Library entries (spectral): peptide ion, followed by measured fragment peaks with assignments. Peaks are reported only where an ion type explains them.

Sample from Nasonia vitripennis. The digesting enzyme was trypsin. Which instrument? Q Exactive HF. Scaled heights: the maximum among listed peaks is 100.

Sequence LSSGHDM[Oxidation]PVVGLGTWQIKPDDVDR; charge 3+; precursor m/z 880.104
m/z 228.133 intensiteit 6 "GLG internal"
m/z 389.212 intensiteit 21 "y3"
m/z 422.704 intensiteit 6 "y7^2"
m/z 454.239 intensiteit 6 "a5"
m/z 482.235 intensiteit 7 "b5"
m/z 504.235 intensiteit 9 "y4"
m/z 597.259 intensiteit 20 "b6"
m/z 716.320 intensiteit 100 "y6"
m/z 744.294 intensiteit 21 "b7"
m/z 800.407 intensiteit 8 "y14^2"
m/z 844.414 intensiteit 49 "y7"
m/z 858.767 intensiteit 25 "p-64^3"
m/z 897.949 intensiteit 7 "b17^2"
m/z 948.001 intensiteit 23 "y17^2"
m/z 957.499 intensiteit 37 "y8"
m/z 1039.481 intensiteit 22 "b10"
m/z 1085.547 intensiteit 21 "y9"
m/z 1096.501 intensiteit 8 "b11"
m/z 1209.600 intensiteit 14 "b12"
m/z 1367.651 intensiteit 7 "b14"
m/z 1599.828 intensiteit 6 "y14"
Confidence in the match: near certain

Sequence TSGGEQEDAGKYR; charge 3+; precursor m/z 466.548
m/z 101.071 intensiteit 33 "immonium Q"
m/z 102.055 intensiteit 20 "immonium E"
m/z 161.092 intensiteit 100 "a2"
m/z 171.076 intensiteit 21 "b2-18"
m/z 175.119 intensiteit 54 "y1"
m/z 189.087 intensiteit 45 "b2"
m/z 338.181 intensiteit 20 "y2"
m/z 475.221 intensiteit 44 "y8-17^2"
m/z 523.297 intensiteit 34 "y4"
m/z 539.250 intensiteit 17 "y9-18^2"
m/z 576.765 intensiteit 24 "y10^2"
m/z 594.336 intensiteit 36 "y5"
m/z 605.279 intensiteit 69 "y11^2"
m/z 648.795 intensiteit 34 "y12^2"
m/z 709.361 intensiteit 48 "y6"
m/z 838.402 intensiteit 43 "y7"
m/z 966.456 intensiteit 18 "y8"
Confidence in the match: near certain